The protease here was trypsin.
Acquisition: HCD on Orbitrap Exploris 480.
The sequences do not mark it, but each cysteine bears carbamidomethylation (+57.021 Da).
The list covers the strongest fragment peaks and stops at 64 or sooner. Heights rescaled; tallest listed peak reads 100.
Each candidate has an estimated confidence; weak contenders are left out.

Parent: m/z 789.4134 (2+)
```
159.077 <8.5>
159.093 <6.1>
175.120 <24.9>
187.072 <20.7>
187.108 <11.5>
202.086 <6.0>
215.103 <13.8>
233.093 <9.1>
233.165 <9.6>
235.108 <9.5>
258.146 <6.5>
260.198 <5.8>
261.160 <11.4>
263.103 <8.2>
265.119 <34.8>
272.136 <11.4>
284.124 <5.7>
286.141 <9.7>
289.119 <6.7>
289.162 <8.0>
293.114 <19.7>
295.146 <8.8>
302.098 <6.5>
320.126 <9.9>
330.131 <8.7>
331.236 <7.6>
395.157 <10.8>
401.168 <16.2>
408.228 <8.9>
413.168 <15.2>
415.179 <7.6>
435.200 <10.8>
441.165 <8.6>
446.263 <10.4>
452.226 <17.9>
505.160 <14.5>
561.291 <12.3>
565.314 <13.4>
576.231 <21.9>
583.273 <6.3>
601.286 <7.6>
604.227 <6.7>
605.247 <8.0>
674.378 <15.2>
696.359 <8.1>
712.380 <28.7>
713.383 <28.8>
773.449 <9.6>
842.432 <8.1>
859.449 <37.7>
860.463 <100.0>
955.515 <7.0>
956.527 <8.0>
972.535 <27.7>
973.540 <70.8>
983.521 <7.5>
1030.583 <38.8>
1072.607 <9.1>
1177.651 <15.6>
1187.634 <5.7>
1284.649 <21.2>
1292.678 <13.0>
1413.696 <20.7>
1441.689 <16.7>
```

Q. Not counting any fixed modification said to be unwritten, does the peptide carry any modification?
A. No reportable modification.

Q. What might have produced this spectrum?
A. ADVDFGISVIDDAIK
Reliability: 0.90
Runners-up: none in contention

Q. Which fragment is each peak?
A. y10 (1030.58); b14-H2O (1413.70); b2 (187.07); b4 (401.17); y11 (1177.65); y6 (674.38); int DV (215.10); y12 (1292.68); y5 (561.29); int SV (187.11); y4 (446.26); int DFG (320.13); b3 (286.14); y7 (773.45); int DF-CO (235.11); int DVD (330.13); a2 (159.08); int DF (263.10); y9-NH3 (956.53); y3 (331.24); int DDA (302.10); a3 (258.15); y2 (260.20)

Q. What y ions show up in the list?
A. y2, y3, y4, y5, y6, y7, y10, y11 and y12.

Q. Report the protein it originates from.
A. Alanine--glyoxylate aminotransferase 2, mitochondrial (A0A8R1WNI7), residues 460 to 474.

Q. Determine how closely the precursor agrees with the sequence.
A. Error in ppm: +8.7 (calculated m/z 789.4065).

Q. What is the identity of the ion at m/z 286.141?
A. m/z 286.141 = b3; the first 3 residues (ADV), charge 1+.